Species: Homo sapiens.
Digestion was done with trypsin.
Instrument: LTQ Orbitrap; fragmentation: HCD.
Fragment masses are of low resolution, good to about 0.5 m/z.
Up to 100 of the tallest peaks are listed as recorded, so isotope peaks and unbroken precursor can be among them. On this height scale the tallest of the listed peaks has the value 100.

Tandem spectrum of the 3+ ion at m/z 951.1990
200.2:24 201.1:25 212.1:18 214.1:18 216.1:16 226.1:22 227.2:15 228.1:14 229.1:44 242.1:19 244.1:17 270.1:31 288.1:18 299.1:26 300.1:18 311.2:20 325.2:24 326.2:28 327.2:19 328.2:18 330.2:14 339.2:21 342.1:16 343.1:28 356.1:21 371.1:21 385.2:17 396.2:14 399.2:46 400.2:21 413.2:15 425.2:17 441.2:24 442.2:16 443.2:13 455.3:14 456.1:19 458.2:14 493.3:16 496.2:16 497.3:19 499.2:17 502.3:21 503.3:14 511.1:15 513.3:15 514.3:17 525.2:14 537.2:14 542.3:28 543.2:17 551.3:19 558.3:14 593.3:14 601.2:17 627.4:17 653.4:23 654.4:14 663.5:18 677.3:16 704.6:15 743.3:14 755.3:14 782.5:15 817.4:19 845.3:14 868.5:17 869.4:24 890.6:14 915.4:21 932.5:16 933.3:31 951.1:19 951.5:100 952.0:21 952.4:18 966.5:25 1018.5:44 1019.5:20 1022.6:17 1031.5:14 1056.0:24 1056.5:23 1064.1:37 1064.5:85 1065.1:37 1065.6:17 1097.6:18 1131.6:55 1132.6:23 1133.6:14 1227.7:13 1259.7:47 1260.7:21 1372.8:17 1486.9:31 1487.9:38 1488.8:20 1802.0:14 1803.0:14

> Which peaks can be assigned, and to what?
1064.5  y18++
1131.6  y9+
1259.7  y10+
399.2  b4+
1018.5  y8+
1486.9  y12+
270.1  b3+
966.5  y16++
1132.6  y9+ isotope
1260.7  y10+ isotope
1019.5  y8+ isotope
242.1  a3+
288.1  y2+
663.5  y5+
1022.6  a10+
1372.8  y11+
1803.0  y15+ isotope
890.6  y7+
1802.0  y15+
1227.7  y21++

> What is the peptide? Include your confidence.
AVVEVNIPVESEVNLKLQNIMMLLR
Conf.: secure

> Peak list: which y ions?
y2, y5, y7, y8, y9, y10, y11, y12, y15, y16, y18 and y21.

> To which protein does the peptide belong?
Lymphoid-specific helicase (HELLS, Q9NRZ9), residues 544 to 568.